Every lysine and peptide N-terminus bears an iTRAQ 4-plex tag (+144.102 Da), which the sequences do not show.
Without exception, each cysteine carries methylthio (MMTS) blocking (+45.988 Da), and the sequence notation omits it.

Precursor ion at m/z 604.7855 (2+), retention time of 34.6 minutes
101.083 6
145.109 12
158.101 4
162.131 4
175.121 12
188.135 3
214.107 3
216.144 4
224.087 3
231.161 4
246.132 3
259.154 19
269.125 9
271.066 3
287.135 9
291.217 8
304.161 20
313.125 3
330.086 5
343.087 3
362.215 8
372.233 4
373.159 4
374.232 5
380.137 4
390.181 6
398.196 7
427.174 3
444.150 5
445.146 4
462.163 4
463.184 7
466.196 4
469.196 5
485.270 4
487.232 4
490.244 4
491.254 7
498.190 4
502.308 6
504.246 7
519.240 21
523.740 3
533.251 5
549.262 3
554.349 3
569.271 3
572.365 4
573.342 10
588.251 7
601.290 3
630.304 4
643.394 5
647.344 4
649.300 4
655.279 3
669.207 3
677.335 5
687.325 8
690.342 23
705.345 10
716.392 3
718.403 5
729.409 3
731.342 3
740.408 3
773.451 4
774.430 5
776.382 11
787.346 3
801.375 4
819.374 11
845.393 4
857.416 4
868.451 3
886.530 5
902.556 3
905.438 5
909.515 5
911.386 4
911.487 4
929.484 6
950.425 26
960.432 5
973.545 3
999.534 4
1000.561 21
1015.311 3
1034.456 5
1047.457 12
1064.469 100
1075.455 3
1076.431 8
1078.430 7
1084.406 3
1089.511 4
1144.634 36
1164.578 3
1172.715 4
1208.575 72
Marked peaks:
- 175.12: y1
- 231.16: a1
- 259.15: b1
- 287.14: y2-17
- 304.16: y2
- 491.25: a3
- 504.25: y4
- 519.24: b3
- 588.25: b4-18
- 687.33: b5-18
- 690.34: y6
- 705.35: b5
- 776.38: b6
- 801.38: y7-18
- 819.37: y7
- 905.44: b7
- 950.43: y8
- 1034.46: b8
- 1208.58: precursor
Assignment: NMESVAEER (99%)
PTMs: only the fixed ones
Chemical formula: C45[13C]3H81N14[15N]O19S
Theoretical neutral mass: 1207.5625 Da
Error: -5.0 ppm
Bonds covered: 7 of 8
Protein match: YtxH domain-containing protein (DN052_06405, A0A2W1K899)
Protein's organism: Acidithiobacillus ferrooxidans
Measured neutral mass: 1207.556 Da
Order not shown by the fragments: S4-V5

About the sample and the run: Sample origin: Acidithiobacillus ferrooxidans ATCC 53993. enzyme=trypsin. Acquisition instrument: TripleTOF 5600.